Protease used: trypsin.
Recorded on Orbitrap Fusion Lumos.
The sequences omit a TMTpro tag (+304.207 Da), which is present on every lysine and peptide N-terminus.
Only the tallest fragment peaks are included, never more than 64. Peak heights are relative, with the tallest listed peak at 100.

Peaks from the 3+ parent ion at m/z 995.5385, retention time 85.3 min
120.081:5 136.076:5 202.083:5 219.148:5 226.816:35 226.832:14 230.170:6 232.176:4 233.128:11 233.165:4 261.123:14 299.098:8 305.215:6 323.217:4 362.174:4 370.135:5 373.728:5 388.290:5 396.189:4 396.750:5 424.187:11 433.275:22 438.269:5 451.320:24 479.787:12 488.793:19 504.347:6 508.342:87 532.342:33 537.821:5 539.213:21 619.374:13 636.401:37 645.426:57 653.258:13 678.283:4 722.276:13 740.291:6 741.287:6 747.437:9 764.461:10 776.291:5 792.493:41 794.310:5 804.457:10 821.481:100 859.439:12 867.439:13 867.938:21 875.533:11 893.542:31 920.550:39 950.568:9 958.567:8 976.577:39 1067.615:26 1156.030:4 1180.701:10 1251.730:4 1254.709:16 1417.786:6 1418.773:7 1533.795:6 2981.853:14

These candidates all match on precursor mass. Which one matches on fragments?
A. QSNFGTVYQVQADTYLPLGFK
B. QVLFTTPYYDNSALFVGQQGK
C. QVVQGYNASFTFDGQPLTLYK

It is B, QVLFTTPYYDNSALFVGQQGK. For the b and y ions, the match counts are 2 for A, 15 for B and 3 for C.

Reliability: near certain, 99%
Fragment matches: [(120.081, "F immonium"), (136.076, "Y immonium"), (202.083, "int(NS)"), (233.128, "int(PY-CO)"), (261.123, "int(PY)"), (305.215, "intact tag"), (362.174, "int(TPY)"), (424.187, "int(PYY)"), (433.275, "b1"), (451.320, "y1"), (504.347, "a2"), (508.342, "y2"), (532.342, "b2"), (539.213, "int(PYYD)"), (619.374, "y3-NH3"), (636.401, "y3"), (645.426, "b3"), (653.258, "int(PYYDN)"), (740.291, "int(PYYDNS)"), (747.437, "y4-NH3"), (764.461, "y4"), (792.493, "b4"), (804.457, "y5-NH3"), (821.481, "y5"), (875.533, "b5-H2O"), (893.542, "b5"), (920.550, "y6"), (976.577, "b6-H2O"), (1067.615, "y7"), (1180.701, "y8"), (1251.730, "y9"), (1254.709, "b8")]